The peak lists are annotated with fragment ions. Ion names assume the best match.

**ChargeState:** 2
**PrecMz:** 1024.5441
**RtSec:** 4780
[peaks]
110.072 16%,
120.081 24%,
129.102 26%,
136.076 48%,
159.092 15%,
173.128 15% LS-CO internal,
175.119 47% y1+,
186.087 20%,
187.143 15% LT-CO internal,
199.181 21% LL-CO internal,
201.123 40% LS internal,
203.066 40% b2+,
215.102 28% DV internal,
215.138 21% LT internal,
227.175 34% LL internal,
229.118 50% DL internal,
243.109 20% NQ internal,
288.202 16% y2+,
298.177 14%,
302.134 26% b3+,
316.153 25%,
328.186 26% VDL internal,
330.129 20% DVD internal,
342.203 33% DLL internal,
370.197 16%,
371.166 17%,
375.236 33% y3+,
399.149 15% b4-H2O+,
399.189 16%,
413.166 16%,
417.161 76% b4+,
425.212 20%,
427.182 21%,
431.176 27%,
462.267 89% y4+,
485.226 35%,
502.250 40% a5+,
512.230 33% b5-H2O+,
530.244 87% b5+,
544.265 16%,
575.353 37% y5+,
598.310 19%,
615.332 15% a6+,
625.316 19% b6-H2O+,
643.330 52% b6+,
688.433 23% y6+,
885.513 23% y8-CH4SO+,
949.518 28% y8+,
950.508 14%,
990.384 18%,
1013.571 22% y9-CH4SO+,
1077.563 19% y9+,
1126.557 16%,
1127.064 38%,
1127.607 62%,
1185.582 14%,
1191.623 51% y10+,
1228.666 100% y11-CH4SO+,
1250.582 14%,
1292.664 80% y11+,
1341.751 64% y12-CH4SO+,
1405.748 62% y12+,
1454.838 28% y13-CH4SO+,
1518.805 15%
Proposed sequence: SDVDLLLTNQNM[Oxidation]LLSSIR (confidence 90%)
PTMs: oxidation on M12
Monoisotopic mass: 2047.0620 Da
Mass error: +5.7 ppm
Bond coverage: 15 of 17
Protein match: Ergic53, isoform A (ergic53, Q9V3A8)
Measured neutral mass: 2047.074 Da

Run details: Taxon: Drosophila melanogaster. Digested with trypsin. Recorded with HCD fragmentation (instrument: Q Exactive).